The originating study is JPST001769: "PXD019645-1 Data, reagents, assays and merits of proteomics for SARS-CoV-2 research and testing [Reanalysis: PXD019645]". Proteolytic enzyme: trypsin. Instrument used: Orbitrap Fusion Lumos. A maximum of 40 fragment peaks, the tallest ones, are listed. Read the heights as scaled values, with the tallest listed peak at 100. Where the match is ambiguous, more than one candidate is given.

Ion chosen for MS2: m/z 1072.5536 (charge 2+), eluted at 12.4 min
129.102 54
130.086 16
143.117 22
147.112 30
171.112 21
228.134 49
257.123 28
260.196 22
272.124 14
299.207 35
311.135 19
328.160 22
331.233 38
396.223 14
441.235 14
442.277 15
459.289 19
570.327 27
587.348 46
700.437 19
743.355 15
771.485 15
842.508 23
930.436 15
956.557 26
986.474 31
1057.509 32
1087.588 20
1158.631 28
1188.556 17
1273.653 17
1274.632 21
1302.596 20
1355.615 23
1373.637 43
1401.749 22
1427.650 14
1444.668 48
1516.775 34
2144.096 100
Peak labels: {"y1 +K": 147.112, "y2 +I": 260.196, "y3 +A": 331.233, "y4 +Q": 459.289, "y5 +Q": 587.348, "y6 +I": 700.437, "y8 +AA": 842.508, "y9 +N": 956.557, "y10 +M": 1087.588, "y11 +A": 1158.631, "y12 +D": 1273.653, "y13 +K": 1401.749, "y14 +D": 1516.775, "b2 +GL": 171.112, "b3 +G": 228.134, "b8": 743.355, "b10 +KD": 986.474, "b11 +A": 1057.509, "b12 +M": 1188.556, "b13 +N": 1302.596, "b14 +A": 1373.637, "b15 +A": 1444.668, "y1-H2O": 129.102, "y1-NH3": 130.086, "y5-NH3": 570.327, "b14-H2O": 1355.615, "b15-NH3": 1427.650, "a2": 143.117, "precursor": 2144.096, "internal QQ": 257.123, "internal GVD": 272.124, "internal QQA": 328.160}
Sequence: GLGVDSVDKDAMNAAIQQAIK, 0.99
Molecular formula: C90H154N26O32S
Calculated monoisotopic mass: 2143.0943 Da
Precursor mass error: -0.8 ppm
Cleavages seen: 16 of 20
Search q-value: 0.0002
Residues whose order the peaks leave open: G1-L2, V4-V7